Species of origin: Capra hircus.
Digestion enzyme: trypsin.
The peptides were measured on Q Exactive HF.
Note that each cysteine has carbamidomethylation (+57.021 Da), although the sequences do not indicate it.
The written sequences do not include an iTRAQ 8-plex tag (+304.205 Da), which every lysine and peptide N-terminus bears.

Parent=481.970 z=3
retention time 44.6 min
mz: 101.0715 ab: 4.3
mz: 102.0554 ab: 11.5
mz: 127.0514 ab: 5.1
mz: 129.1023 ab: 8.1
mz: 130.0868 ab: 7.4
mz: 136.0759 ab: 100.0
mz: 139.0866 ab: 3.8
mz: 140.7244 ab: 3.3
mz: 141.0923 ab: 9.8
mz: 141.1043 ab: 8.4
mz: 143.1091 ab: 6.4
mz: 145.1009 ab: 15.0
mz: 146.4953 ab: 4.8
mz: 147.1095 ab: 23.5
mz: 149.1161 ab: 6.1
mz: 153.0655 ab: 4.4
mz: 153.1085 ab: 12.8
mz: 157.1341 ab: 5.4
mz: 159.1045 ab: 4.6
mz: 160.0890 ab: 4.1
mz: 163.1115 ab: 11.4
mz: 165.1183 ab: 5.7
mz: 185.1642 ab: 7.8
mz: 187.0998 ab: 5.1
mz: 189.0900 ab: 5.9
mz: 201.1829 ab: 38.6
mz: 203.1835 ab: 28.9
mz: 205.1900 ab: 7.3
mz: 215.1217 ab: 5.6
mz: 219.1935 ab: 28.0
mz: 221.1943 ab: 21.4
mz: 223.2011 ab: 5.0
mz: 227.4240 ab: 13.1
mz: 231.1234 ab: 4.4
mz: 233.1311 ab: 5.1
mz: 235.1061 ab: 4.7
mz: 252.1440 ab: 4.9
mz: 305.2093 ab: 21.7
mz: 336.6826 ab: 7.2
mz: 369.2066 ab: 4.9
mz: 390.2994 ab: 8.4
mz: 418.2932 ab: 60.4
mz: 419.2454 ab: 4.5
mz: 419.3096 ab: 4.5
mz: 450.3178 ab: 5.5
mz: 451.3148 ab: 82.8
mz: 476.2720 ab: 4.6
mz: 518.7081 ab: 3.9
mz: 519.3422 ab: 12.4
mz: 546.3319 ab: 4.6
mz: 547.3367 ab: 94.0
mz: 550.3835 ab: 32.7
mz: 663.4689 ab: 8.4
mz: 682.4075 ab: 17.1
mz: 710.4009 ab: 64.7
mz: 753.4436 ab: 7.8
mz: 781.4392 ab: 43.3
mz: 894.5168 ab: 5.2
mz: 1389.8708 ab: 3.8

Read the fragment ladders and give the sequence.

The precursor is at m/z 481.970, its charge is 3+, and its neutral mass is 1442.888 Da.

y ladder, read from the C-terminal end, beginning with water plus a proton (19.018):
y1 451.3148: +432.2970 = K(+304.21)
y2 550.3835: +99.0687 = V
y3 663.4689: +113.0854 = L/I
Subtract the last y ion from the whole peptide (MH+): 780.43 = an unassigned stretch

b ladder, read from the N-terminal end, beginning with a proton (1.007):
b1 418.2932: +417.2859 = L/I with the terminal +304.21
b2 547.3367: +129.0435 = E
b3 710.4009: +163.0642 = Y
b4 781.4392: +71.0383 = A
b5 894.5168: +113.0776 = L/I
From the last b ion to the whole peptide (MH+ - H2O): 531.37 = perhaps K(+304.21) + V (order unknown)

Matched peptide: LEYALVK. Calculated mass: 1442.896 Da. The steps do not tell L from I, so the letters chosen there are not shown by the ladders.

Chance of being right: 98%
Peaks accounted for:
  451.3148 y1
  550.3835 y2
  663.4689 y3
  418.2932 b1
  547.3367 b2
  710.4009 b3
  781.4392 b4
  894.5168 b5
  390.2994 a1
  519.3422 a2
  682.4075 a3
  753.4436 a4
  235.1061 int. YA
  102.0554 imm(E)
  136.0759 imm(Y)
  305.2093 intact tag